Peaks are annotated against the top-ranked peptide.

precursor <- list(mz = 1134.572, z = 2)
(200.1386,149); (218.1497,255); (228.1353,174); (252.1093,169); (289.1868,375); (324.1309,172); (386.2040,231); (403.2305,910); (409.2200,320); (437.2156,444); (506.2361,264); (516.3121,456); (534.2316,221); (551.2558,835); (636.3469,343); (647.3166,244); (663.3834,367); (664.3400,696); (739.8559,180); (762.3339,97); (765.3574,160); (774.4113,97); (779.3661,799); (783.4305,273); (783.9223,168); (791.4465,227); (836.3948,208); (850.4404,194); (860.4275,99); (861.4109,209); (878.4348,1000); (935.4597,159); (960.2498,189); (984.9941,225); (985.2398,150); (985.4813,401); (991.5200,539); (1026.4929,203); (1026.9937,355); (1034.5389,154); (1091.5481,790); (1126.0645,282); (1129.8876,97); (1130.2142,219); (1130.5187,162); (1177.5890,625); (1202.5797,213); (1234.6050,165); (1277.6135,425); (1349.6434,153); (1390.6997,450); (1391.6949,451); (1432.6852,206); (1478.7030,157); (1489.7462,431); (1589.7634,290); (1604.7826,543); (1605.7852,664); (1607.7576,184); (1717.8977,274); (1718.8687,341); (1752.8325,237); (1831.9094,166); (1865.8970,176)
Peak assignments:
- y2-H2O, 200.14
- y2, 218.15
- internal NI, 228.14
- internal HN, 252.11
- y3, 289.19
- internal GEH, 324.13
- y4-NH3, 386.20
- y4, 403.23
- a4, 409.22
- b4, 437.22
- y5, 516.31
- b5-NH3, 534.23
- b5, 551.26
- a6, 636.35
- b6-NH3, 647.32
- y6, 663.38
- b6, 664.34
- b7-NH3, 762.33
- y7-NH3, 774.41
- b7, 779.37
- y7, 791.45
- y15-H2O++, 850.44
- b8-H2O, 860.43
- b8-NH3, 861.41
- b8, 878.43
- y17++, 984.99
- b9, 991.52
- y9, 1034.54
- y10, 1091.55
- parent-NH3++, 1126.06
- b10, 1177.59
- b11, 1234.61
- y11, 1277.61
- y12, 1390.70
- y12 isotope, 1391.69
- y13, 1489.75
- y14, 1604.78
- y14 isotope, 1605.79
- y15, 1717.90
- b15, 1752.83
- y16, 1831.91
- b16, 1865.90
Proposed peptide: LGEHNIDVLE(cam)GNEQFINAAK
ID confidence: 90%
Not ruled out: none
Modified residues: carbamidomethylation on E10
Elemental formula: C98H154N28O34
Intensity explained: 77%
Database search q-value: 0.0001
Measured neutral mass: 2267.129 Da
Residues the ladder does not order: L1-E3, N12-E13, A19-K20

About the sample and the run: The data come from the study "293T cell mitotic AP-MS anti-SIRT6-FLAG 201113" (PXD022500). The specimen is from Homo sapiens. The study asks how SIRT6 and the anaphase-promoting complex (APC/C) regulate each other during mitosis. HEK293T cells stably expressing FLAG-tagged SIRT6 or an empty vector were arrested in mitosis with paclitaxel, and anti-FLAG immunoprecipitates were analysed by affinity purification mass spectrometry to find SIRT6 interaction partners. Experimental condition: strain: HEK293T; material: cells; treatment: paclitaxel (mitotic arrest); time: mitosis; medium: DMEM with 10% fetal bovine serum; extract: anti-FLAG immunoprecipitation, in-gel digest. The protein sample was treated with trypsin for digestion. Which instrument and fragmentation? Q Exactive HF and HCD.